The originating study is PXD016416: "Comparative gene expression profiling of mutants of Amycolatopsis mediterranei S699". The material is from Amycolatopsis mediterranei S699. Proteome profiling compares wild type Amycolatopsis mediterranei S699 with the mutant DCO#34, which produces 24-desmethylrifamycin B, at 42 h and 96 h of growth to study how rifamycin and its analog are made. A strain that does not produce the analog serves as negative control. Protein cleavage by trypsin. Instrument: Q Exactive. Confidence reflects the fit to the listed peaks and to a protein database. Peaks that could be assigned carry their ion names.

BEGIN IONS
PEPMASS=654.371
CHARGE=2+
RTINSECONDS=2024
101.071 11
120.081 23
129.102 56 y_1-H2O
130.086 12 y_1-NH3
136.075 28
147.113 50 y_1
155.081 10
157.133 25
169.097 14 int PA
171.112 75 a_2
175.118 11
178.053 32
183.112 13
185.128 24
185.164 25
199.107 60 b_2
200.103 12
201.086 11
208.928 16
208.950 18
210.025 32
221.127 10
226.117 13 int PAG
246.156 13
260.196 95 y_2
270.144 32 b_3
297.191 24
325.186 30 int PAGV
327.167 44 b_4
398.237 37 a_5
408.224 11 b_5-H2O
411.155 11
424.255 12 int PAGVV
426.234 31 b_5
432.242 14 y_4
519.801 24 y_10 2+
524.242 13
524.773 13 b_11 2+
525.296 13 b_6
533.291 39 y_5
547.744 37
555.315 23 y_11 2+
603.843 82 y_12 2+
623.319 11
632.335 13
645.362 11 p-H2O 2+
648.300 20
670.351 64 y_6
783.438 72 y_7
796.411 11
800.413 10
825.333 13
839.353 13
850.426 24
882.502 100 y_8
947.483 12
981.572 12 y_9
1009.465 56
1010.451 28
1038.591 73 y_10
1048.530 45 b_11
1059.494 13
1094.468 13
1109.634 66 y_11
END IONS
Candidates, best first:
  TPAGVVLHTGDIK [99%]
Mods: none; Elemental formula: C58H98N16O18; Matched intensity: 66%; Backbone bonds with an ion: 11 of 12; Protein: Ribonuclease J (rnj, A0A9R0UBD9); Location: 145-157; Organism: Amycolatopsis mediterranei; Neutral mass: 1306.727 Da; Order not fixed by the main ion series: G10-D11